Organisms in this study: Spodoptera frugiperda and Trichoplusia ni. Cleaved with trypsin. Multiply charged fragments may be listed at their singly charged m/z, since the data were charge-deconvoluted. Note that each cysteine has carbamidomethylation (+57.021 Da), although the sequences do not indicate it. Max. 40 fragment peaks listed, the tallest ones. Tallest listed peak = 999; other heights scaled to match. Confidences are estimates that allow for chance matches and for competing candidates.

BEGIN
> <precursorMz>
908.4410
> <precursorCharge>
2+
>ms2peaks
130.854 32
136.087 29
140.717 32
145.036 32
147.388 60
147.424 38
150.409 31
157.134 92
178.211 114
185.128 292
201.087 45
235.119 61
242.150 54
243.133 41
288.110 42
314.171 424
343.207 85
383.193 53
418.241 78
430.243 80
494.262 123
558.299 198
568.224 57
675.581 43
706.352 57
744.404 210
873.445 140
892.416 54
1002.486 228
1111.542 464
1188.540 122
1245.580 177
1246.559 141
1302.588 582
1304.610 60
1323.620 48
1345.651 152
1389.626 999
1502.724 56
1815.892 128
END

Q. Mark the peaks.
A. 343.21: y3 +PAR; 430.24: y4 +S; 558.30: y6 +GA; 744.40: y8 +SV; 873.45: y9 +E; 1002.49: y10 +E; 1188.54: y12 +GE; 1245.58: y13 +G; 1302.59: y14 +G; 1389.63: y15 +S; 1502.72: y16 +L; 185.13: b2 +LA; 314.17: b3 +E; 157.13: a2; 201.09: internal-AE; 243.13: internal-EL

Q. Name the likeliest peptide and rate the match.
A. LAELSGGGEEESVGASPAR 0.99

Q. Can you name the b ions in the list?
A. b2 and b3.

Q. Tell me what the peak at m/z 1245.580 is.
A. The signal at m/z 1245.580 is annotated y13: the last 13 residues (GGEEESVGASPAR), charge 1+.